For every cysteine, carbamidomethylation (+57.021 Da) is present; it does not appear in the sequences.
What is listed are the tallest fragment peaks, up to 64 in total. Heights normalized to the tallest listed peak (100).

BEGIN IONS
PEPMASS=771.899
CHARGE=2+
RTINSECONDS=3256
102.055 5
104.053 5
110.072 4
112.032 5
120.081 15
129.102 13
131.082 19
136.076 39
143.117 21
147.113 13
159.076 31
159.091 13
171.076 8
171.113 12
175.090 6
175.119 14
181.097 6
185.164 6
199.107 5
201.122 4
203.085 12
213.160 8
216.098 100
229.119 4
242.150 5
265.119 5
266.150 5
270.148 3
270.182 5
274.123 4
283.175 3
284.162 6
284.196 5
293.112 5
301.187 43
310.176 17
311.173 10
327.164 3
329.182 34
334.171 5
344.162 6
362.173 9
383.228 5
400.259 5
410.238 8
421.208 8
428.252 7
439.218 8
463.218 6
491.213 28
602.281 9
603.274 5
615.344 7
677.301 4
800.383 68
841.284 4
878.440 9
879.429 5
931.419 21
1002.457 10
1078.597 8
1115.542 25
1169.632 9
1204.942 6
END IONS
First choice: SAGLVLAMPTYEYK [0.99]
Share of listed intensity explained: 79% | Bonds covered: 11 of 13 | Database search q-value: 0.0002 | From protein: Metallo-beta-lactamase (TPE_1223, S5ZZK3) | Position in protein: 312-325 | Neutral mass: 1541.783 Da | Residues the ladder does not order: S1-A2, P9-T10
Peak identities:
mz,ion
216.098,b3
800.383,y6
301.187,a4
136.076,imm(Y)
329.182,b4
159.076,b2
491.213,internal-PTYE
1115.542,y9
143.117,internal-GL-CO
931.419,y7
131.082,a2
310.176,y2
147.113,y1
129.102,y1-H2O
171.113,internal-GL
203.085,internal-AM
311.173,b4-H2O
1002.457,y8
602.281,y4
362.173,internal-PTY
421.208,y3-H2O
439.218,y3
410.238,b5-H2O
213.160,internal-LV
428.252,b5
344.162,internal-PTY-H2O
185.164,internal-LV-CO
181.097,internal-PT-H2O
175.090,internal-AM-CO
265.119,internal-TY
242.150,internal-AGL
284.196,internal-VLA
104.053,imm(M)
293.112,internal-YE
199.107,internal-PT
102.055,imm(E)
270.182,internal-GLV

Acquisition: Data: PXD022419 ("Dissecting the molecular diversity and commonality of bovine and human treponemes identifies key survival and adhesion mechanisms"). Comparative genomics of bovine digital dermatitis treponemes, human treponemes and a bovine gastrointestinal treponeme, supported by shotgun proteomics of the sequenced strains grown in routine culture. Proteomes were used to confirm expression of genes unique to bovine strains, such as the phosphate utilisation cluster and the mannuronic acid sugar pathway. Conditions of this sample: organism: Treponema pedis; material: cell pellet. Proteins were cut into peptides with trypsin. Spectra from Q Exactive.